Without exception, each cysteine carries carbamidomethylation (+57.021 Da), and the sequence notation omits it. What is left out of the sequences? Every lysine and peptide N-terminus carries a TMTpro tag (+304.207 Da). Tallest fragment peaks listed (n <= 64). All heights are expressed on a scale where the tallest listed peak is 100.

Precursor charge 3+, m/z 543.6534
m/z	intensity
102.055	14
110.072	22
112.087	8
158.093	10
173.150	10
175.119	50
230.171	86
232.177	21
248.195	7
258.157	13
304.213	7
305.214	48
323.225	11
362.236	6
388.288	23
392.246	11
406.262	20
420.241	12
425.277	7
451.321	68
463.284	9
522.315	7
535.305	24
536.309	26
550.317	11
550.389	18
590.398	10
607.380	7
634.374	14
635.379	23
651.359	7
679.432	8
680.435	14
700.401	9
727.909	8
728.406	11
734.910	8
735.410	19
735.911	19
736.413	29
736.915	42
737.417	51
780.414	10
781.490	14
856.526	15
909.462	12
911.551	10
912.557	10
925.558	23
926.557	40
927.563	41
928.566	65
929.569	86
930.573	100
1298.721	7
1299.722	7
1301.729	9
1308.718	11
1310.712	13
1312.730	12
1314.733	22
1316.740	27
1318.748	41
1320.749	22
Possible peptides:
- SASTEEIKR (highly likely, 90%)
PTMs: only the fixed ones
Formula: C57[13C]14H123N15[15N]4O23
Precursor mass error: -0.4 ppm
Share of listed intensity explained: 17%
Cleavages seen: 8 of 8
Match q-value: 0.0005
Precursor neutral mass: 1627.938 Da
Residues the ladder does not order: none
Matched peaks:
| m/z | ion |
|---|---|
| 102.055 | immonium E |
| 112.087 | immonium R-NH3 |
| 158.093 | y_1-NH3 |
| 175.119 | y_1 |
| 304.213 | y_2^2 |
| 305.214 | intact tag |
| 392.246 | b_1 |
| 425.277 | y_4^2 |
| 463.284 | b_2 |
| 522.315 | a_3 |
| 550.317 | b_3 |
| 590.398 | y_2-NH3 |
| 651.359 | b_4 |
| 727.909 | b_8^2 |
| 728.406 | b_8^2 13C |
| 780.414 | b_5 |
| 909.462 | b_6 |

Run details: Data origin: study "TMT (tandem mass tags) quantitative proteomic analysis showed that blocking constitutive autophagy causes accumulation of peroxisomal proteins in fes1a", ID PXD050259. The sample is from Arabidopsis thaliana. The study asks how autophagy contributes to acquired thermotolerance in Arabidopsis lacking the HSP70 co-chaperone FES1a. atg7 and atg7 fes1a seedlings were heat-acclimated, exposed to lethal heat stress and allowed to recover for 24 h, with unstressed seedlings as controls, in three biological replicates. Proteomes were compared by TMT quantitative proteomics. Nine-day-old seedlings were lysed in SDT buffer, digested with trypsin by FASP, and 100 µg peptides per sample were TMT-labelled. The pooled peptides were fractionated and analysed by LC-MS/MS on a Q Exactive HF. Conditions of this sample: material: seedlings; medium: MS solid medium. The sample was digested using trypsin. Precursors were fragmented using HCD; instrument: Q Exactive HF.